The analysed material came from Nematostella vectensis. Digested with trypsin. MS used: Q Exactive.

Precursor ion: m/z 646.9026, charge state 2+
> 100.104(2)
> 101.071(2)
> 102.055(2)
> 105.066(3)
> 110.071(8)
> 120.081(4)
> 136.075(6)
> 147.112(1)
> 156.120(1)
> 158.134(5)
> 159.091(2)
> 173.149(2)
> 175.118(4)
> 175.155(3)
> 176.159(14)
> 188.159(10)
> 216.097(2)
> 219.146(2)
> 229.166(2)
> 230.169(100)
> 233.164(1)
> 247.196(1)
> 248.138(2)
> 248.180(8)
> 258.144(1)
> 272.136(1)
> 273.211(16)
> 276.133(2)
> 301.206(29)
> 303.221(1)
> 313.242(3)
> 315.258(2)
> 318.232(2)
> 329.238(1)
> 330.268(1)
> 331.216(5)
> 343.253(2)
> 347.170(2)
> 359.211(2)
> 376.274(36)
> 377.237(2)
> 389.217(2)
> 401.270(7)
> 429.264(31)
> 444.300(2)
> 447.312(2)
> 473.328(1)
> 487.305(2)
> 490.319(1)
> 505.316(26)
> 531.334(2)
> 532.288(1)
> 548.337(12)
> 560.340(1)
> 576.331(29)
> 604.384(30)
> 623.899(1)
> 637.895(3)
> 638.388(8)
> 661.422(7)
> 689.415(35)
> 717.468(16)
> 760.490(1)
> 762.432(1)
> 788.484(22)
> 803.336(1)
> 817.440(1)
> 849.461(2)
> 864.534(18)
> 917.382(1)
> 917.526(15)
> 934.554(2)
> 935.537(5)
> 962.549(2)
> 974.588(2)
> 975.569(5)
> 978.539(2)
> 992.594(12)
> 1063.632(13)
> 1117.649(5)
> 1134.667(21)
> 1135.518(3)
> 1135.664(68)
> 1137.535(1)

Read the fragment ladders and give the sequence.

Neutral precursor mass: 1291.791 Da, from m/z 646.9026 at charge 2+.

Series: y; read from: C-terminus; start: water plus a proton (19.018):
y1 376.274: +357.256 = K(+229.16)
y2 505.316: +129.042 = E
y3 604.384: +99.068 = V
y4 717.468: +113.084 = L/I
y5 864.534: +147.066 = F
y6 992.594: +128.060 = Q
Delta mass, final y ion to intact peptide (MH+): 300.20 = A with the terminal +229.16

b fragments, read from the N-terminus, starting with one proton (1.007):
b1 301.206: +300.199 = A with the terminal +229.16
b2 429.264: +128.058 = Q
b3 576.331: +147.067 = F
b4 689.415: +113.084 = L/I
b5 788.484: +99.069 = V
b6 917.526: +129.042 = E
Delta (MH+ - H2O - last b): 357.26 = K(+229.16)

It matches [TMT6plex]-AQFIVEK[TMT6plex], which is 1291.791 Da by calculation. These steps cannot tell L from I.

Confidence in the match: high, 99%
Annotation: Q immonium at 101.071 | E immonium at 102.055 | F immonium at 120.081 | cleaved tag at 230.169 | int(QF-CO) at 248.138 | a1 at 273.211 | int(QF) at 276.133 | b1 at 301.206 | y1 at 376.274 | int(QFI) at 389.217 | a2 at 401.270 | b2 at 429.264 | y2-H2O at 487.305 | y2 at 505.316 | a3 at 548.337 | b3 at 576.331 | y3 at 604.384 | precursor-H2O++ at 637.895 | precursor-NH3++ at 638.388 | a4 at 661.422 | b4 at 689.415 | y4 at 717.468 | a5 at 760.490 | b5 at 788.484 | y5 at 864.534 | b6 at 917.526 | y6-H2O at 974.588 | y6-NH3 at 975.569 | y6 at 992.594